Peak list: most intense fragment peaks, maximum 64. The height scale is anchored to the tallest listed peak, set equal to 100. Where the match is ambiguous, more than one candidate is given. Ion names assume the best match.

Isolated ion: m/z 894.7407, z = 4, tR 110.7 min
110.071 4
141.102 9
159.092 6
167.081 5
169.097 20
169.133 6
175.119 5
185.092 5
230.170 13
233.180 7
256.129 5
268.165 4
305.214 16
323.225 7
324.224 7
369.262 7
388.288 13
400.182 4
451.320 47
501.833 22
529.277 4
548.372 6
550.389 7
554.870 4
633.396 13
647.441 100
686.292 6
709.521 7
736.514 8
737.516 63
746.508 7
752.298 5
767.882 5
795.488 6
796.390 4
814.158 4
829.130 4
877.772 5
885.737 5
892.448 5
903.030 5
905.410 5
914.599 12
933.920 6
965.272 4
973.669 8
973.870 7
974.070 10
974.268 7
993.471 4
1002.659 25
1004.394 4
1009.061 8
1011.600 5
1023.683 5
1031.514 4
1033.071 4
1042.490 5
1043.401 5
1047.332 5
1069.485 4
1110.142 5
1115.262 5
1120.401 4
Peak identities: y1 at 451.320, y2 at 550.389, y3 at 647.441, y3(2+) at 324.224, y4 at 746.508, y6 at 914.599, b1 at 737.516, b1(2+) at 369.262, b4 at 1002.659, b4(2+) at 501.833, b7-H3PO4(2+) at 633.396, b10-H3PO4(2+) at 795.488, b12-H3PO4(2+) at 903.030, a1 at 709.521, int(PA-CO) at 141.102, int(SP-H2O) at 167.081, int(PA) at 169.097, int(SP) at 185.092, int(SPA) at 256.129, int(PAV) at 268.165, int(SQSP) at 400.182, int(PPS[+79.9663]PVQ) at 686.292, W immonium at 159.092, cleaved tag at 305.214
Top hit: [+304.2071]-K[+304.2071]PPAPPS[+79.9663]PVQSQSPSTNWSPAVPVK[+304.2071]
Probability: 90%
Monoisotopic mass: 3574.9371 Da
Backbone bonds with an ion: 7 of 24
Source protein: Serine/arginine repetitive matrix protein 1 (SRRM1, Q8IYB3)
Observed mass: 3574.934 Da

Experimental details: The specimen is from Homo sapiens. The digestion used trypsin. Mass spectrometer Orbitrap Fusion Lumos, fragmentation HCD.